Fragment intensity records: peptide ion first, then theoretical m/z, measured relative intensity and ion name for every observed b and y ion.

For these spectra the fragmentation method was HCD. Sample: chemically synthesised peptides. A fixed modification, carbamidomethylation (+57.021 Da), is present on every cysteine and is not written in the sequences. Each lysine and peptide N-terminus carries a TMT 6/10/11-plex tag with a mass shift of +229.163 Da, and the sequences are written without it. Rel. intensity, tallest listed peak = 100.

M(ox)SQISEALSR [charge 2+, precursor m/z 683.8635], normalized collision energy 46
[
[175.119, 100] <y1>
[262.151, 16] <y2>
[375.235, 7] <y3>
[377.206, 3] <b1>
[446.272, 45] <y4>
[464.238, 2] <b2>
[575.315, 8] <y5>
[592.296, 11] <b3>
[662.347, 15] <y6>
[705.380, 3] <b4>
[775.431, 10] <y7>
[792.412, 2] <b5>
[903.489, 31] <y8>
[921.455, 3] <b6>
[990.521, 28] <y9>
]

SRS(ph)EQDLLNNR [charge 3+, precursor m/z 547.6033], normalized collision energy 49
[
[175.119, 100] <y1>
[237.155, 63] <b2++>
[289.162, 21] <y2>
[317.202, 31] <b1>
[320.654, 6] <b3++>
[403.205, 59] <y3>
[506.719, 36] <b6++>
[516.289, 58] <y4>
[629.373, 69] <y5>
[744.400, 19] <y6>
[872.458, 12] <y7>
[1001.501, 5] <y8>
]

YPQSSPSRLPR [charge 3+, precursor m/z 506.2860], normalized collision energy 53
[
[175.119, 29] <y1>
[271.182, 1] <y4++>
[272.172, 19] <y2>
[363.224, 2] <y6++>
[385.256, 8] <y3>
[393.234, 100] <b1>
[406.741, 1] <y7++>
[490.286, 4] <b2>
[514.286, 1] <y9++>
[562.812, 2] <y10++>
[618.345, 6] <b3>
[705.377, 1] <b4>
[725.442, 1] <y6>
]

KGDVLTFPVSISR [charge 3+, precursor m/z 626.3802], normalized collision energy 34
[
[175.119, 10] <y1>
[262.151, 2] <y2>
[294.218, 3] <b1++>
[322.728, 2] <b2++>
[329.698, 9] <y6++>
[375.235, 1] <y3>
[380.242, 100] <b3++>
[403.232, 2] <y7++>
[429.776, 20] <b4++>
[462.267, 6] <y4>
[486.318, 27] <b5++>
[536.842, 32] <b6++>
[561.336, 4] <y5>
[610.376, 34] <b7++>
[658.388, 32] <y6>
[658.903, 2] <b8++>
[708.437, 6] <b9++>
[751.953, 5] <b10++>
[759.477, 2] <b3>
[805.457, 8] <y7>
[852.011, 3] <b12++>
[858.545, 2] <b4>
[906.504, 9] <y8>
[971.629, 2] <b5>
[1019.588, 4] <y9>
[1072.677, 1] <b6>
[1118.657, 9] <y10>
[1219.745, 1] <b7>
]

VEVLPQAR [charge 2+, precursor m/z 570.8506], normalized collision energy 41
[
[175.119, 57] <y1>
[246.156, 9] <y2>
[329.239, 23] <b1>
[374.215, 2] <y3>
[458.281, 75] <b2>
[471.267, 35] <y4>
[557.350, 100] <b3>
[584.352, 14] <y5>
[670.434, 89] <b4>
[683.420, 28] <y6>
[767.486, 2] <b5>
[812.462, 28] <y7>
[895.545, 6] <b6>
]

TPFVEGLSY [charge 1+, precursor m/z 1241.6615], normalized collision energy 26
[
[331.218, 46] <b1>
[575.339, 22] <b3>
[667.330, 3] <y6>
[674.407, 52] <b4>
[803.450, 72] <b5>
[860.472, 37] <b6>
[911.451, 66] <y8>
[973.556, 100] <b7>
[1060.588, 64] <b8>
]